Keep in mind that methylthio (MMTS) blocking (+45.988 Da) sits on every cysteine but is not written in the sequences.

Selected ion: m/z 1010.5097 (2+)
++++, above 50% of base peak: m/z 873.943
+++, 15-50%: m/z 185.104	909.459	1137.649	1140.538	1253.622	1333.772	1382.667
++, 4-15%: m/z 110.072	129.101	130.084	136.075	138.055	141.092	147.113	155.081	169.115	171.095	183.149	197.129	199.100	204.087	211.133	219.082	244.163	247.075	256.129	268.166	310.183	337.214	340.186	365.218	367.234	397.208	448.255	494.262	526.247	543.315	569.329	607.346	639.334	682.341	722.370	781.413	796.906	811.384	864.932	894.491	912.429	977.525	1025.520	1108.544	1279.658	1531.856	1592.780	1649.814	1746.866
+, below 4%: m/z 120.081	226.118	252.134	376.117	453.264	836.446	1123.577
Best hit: TTAPGPLELDLTGDLESYK
Assignment confidence: 99%
Other contenders: -
Formula: C89H142N20O33 | Calculated monoisotopic mass: 2019.0048 Da | Backbone bonds with an ion: 14 of 18 | Measured neutral mass: 2019.005 Da | Order taken from the database: P6-L7, G13-D14, S17-Y18
Marked peaks:
y1-H2O 129.101
y1-NH3 130.084
imm. Y 136.075
y1 147.113
internal PG 155.081
internal APG 226.118
internal PGP 252.134
b3-H2O 256.129
internal GPL 268.166
internal PLE 340.186
internal PGPL 365.218
y3 397.208
internal PGPLE 494.262
y4 526.247
internal PGPLEL 607.346
y5 639.334
y14++ 796.906
y7 811.384
y16-H2O++ 864.932
y16++ 873.943
y17++ 909.459
y8 912.429
y9 1025.520
y10 1140.538
y11 1253.622
y12 1382.667
y15 1649.814
y16 1746.866

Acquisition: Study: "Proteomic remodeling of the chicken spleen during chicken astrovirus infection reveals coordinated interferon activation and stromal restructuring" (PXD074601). Sampled organism(s): Gallus gallus. Recorded for this sample: strain: specific-pathogen-free White Leghorn; material: spleen; time: 4 days post-infection. Protease used: trypsin. Data acquired on Q Exactive.